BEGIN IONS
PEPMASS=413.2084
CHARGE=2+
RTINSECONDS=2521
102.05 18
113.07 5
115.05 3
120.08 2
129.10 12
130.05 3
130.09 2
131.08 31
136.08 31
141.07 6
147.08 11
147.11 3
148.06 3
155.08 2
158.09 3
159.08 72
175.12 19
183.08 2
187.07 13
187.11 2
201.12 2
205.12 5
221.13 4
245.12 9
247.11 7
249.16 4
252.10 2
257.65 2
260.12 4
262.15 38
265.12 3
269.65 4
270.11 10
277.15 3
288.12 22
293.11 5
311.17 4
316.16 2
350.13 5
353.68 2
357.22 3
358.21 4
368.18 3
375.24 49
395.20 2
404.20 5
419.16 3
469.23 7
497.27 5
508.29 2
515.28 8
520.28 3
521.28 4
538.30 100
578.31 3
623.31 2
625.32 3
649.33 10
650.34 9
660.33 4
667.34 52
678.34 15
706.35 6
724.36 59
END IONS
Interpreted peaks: 175.12: y1, 262.15: y2, 375.24: y3, 538.30: y4, 269.65: y4++, 667.34: y5, 724.36: y6, 159.08: b2, 288.12: b3, 158.09: y1-NH3, 245.12: y2-NH3, 357.22: y3-H2O, 358.21: y3-NH3, 520.28: y4-H2O, 521.28: y4-NH3, 649.33: y5-H2O, 706.35: y6-H2O, 353.68: y6-H2O++, 141.07: b2-H2O, 270.11: b3-H2O, 131.08: a2, 260.12: a3, 404.20: precursor-H2O++, 187.07: internal-GE, 201.12: internal-LS, 249.16: internal-YL-CO, 265.12: internal-EY-CO, 277.15: internal-YL, 293.11: internal-EY, 350.13: internal-GEY, 102.05: imm. E, 136.08: imm. Y
Assignment: TGEYLSR - 99%
Mods: none; Elemental formula: C35H56N10O13; Monoisotopic mass: 824.4028 Da; Bonds covered: 6 of 6; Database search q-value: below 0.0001; Measured neutral mass: 824.402 Da; Residues whose order the peaks leave open: none

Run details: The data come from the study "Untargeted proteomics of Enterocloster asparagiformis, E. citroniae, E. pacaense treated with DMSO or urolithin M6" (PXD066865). The sample: material: cell lysate; treatment: vehicle (DMSO); time: 4 h. Cleavage enzyme: trypsin. The instrument was Orbitrap Fusion.